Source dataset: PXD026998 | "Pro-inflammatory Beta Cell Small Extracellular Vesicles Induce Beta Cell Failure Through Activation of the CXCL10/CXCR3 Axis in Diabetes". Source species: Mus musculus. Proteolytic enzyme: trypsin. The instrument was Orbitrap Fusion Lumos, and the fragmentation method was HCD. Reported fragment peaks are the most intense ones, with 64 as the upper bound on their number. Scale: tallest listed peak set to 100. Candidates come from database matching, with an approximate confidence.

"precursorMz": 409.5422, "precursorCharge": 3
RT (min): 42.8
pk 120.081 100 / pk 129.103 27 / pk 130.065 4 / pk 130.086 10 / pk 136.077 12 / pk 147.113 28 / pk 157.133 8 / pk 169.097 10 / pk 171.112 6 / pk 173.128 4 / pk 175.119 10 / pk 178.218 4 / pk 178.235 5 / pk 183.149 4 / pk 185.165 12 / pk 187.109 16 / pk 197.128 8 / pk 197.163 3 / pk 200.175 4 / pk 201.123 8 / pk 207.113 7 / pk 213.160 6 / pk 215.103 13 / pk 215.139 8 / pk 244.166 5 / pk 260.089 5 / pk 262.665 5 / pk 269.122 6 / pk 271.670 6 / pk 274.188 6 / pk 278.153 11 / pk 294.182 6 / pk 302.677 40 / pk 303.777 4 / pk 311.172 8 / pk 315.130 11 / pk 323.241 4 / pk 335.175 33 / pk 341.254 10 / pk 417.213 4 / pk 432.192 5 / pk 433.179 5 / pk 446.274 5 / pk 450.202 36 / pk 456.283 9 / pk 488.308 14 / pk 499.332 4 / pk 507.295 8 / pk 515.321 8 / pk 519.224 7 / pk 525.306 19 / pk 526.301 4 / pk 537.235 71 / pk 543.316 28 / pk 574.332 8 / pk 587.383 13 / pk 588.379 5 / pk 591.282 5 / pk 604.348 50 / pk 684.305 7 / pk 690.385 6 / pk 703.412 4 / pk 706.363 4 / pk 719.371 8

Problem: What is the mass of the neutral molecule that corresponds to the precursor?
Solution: Applying (m/z − 1.00728) × 3 yields 1225.605 Da.

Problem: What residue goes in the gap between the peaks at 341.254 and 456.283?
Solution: The gap amounts to 115.029; the matching residue is aspartate (D) at residue mass 115.027.

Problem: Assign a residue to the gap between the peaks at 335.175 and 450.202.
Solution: The difference is 115.027, which corresponds to asparagine (N) with deamidation, residue mass 115.027.

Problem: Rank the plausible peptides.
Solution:
  KVLDSFSN[+0.9840]GMK [99%]

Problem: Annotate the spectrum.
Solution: immonium F (120.08) | y1-H2O (129.10) | y1-NH3 (130.09) | y1 (147.11) | internal VL-CO (185.17) | a2 (200.18) | internal VL (213.16) | internal SN[+0.9840]G (260.09) | y5++ (269.12) | y2 (278.15) | b3-H2O (323.24) | y3 (335.18) | b3 (341.25) | y4-H2O (432.19) | y4-NH3 (433.18) | y4 (450.20) | b4 (456.28) | a5 (515.32) | y5-H2O (519.22) | b5-H2O (525.31) | y5 (537.24) | b5 (543.32) | y6 (684.31) | b6 (690.39)